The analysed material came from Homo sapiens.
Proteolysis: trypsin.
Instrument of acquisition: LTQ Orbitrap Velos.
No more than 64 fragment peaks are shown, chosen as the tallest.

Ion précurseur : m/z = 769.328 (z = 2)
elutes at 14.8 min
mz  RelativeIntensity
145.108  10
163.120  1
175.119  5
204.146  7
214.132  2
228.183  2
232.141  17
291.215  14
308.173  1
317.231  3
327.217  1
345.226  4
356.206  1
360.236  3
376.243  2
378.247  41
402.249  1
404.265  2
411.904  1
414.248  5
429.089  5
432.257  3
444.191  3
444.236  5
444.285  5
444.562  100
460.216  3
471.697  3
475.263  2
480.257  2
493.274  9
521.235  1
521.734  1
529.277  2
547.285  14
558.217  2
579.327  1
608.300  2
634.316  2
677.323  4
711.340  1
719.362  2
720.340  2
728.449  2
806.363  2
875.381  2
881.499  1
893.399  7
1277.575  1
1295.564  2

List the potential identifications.
- (itraq4)-SLSDSES(ph)DDSK(itraq4) | secure

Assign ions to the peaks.
ion	m/z
y(2)	378.247
b(1)	232.141
y(1)	291.215
b(4)	547.285
whole tag	145.108
y(3)	493.274
y(7)-98	893.399
a(1)	204.146
b(3)-18	414.248
b(2)	345.226
y(5)-98	677.323
a(2)	317.231
b(3)	432.257
y(2)-18	360.236
b(4)-18	529.277
prec-98(2+)	720.340
y(4)	608.300
b(5)	634.316
y(3)-18	475.263
a(3)	404.265
y(6)-98	806.363
b(2)-18	327.217

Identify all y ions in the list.
y1, y2, y3 and y4.

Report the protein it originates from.
Chromobox protein homolog 3 (CBX3, Q13185), residues 93 to 103.

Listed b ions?
b1, b2, b3, b4 and b5.

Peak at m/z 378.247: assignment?
The ion y(2) accounts for m/z 378.247: the last 2 residues (SK), charge 1+.